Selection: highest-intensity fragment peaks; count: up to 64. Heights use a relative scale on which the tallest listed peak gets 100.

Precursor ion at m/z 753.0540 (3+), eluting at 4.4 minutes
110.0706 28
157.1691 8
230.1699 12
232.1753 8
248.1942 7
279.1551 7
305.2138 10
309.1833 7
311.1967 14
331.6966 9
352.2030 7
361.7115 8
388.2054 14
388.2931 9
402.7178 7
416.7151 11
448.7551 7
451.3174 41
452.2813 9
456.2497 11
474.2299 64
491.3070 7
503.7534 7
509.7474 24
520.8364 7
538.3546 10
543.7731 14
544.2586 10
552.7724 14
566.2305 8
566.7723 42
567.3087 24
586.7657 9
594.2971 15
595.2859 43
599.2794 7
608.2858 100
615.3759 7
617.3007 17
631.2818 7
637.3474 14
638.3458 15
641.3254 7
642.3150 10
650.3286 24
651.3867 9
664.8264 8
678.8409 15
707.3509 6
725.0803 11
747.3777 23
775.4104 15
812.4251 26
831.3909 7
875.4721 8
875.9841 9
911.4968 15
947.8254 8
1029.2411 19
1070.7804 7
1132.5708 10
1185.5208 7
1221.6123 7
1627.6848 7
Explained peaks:
- y1, 451.3174
- y2, 538.3546
- y4, 812.4251
- y5, 911.4968
- y5++, 456.2497
- b1, 452.2813
- b2, 567.3087
- b3, 638.3458
- b4, 775.4104
- b4++, 388.2054
- b5++, 416.7151
- b6++, 474.2299
- b7++, 509.7474
- b8++, 566.7723
- b9++, 617.3007
- b9-H2O++, 608.2858
- b10-H2O++, 664.8264
- parent-NH3+++, 747.3777
- imm(H), 110.0706
- cleaved tag, 305.2138
Top candidate: (+304.21)-FN(+0.98)AHGDANTIVC(+57.02)NSK(+304.21), probability 99%
Mods: a TMTpro tag on the N-terminus, deamidation on N2, carbamidomethylation on C12 and a TMTpro tag on K15
Calculated monoisotopic mass: 2256.1454 Da
Intensity explained: 53%
Bonds covered: 13 of 14
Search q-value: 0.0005
Protein's organism: Homo sapiens
Precursor neutral mass: 2256.140 Da
Order taken from the database: C12-N13

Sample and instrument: Organism: Homo sapiens. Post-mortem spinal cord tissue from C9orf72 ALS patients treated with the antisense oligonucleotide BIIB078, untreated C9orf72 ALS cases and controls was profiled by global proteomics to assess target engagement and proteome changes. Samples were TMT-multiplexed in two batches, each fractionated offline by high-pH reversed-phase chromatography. Experimental condition: run type: fraction series; material: spinal cord tissue; extract: high-pH reversed-phase peptide fraction; fraction: 86. Protease used: trypsin. MS2 spectra: HCD, acquired on Orbitrap Astral.